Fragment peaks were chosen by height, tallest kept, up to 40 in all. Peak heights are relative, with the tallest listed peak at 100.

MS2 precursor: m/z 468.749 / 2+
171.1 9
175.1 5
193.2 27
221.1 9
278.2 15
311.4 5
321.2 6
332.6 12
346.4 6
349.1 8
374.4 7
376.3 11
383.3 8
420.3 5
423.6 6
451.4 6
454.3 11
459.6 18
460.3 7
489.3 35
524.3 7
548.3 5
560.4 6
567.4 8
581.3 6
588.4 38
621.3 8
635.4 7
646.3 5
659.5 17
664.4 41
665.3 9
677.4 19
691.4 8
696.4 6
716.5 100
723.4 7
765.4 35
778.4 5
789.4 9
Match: GYGAVLNSR (firm)
Elemental formula: C40H65N13O13 | Monoisotopic mass: 935.4825 Da | Share of listed intensity explained: 51% | Backbone bonds with an ion: 6 of 8 | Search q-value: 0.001 | Observed mass: 935.483 Da | Order not fixed by the main ion series: G1-Y2, N7-S8
Labelled peaks: 175.1 [y1+] | 193.2 [a2+] | 221.1 [b2+] | 278.2 [b3+] | 349.1 [b4+] | 376.3 [y3+] | 420.3 [a5+] | 459.6 [p-H2O++] | 489.3 [y4+] | 588.4 [y5+] | 659.5 [y6+] | 716.5 [y7+]

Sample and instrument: The study cultivates the Antarctic nanohaloarchaeon Candidatus Nanohaloarchaeum antarcticus and shows it depends on the haloarchaeal host Halorubrum lacusprofundi. Proteomics of an enrichment co-culture rich in the nanohaloarchaeon assessed its metabolic pathways and the very large SPEARE protein. Protein from one culture was separated by gel electrophoresis into molecular-weight slices, and each slice was analysed. Sample details: run type: fraction series; organism: Candidatus Nanohaloarchaeum antarcticus with Halorubrum lacusprofundi (enrichment co-culture); material: cells (whole cell protein extract); extract: SDS-PAGE gel slice, in-gel trypsin digest; fraction: gel slice below 52 kDa. The enzyme used for digestion was trypsin. For these measurements the instrument was Orbitrap Fusion Lumos. Fragments were measured at unit resolution, so match them within 0.5 m/z.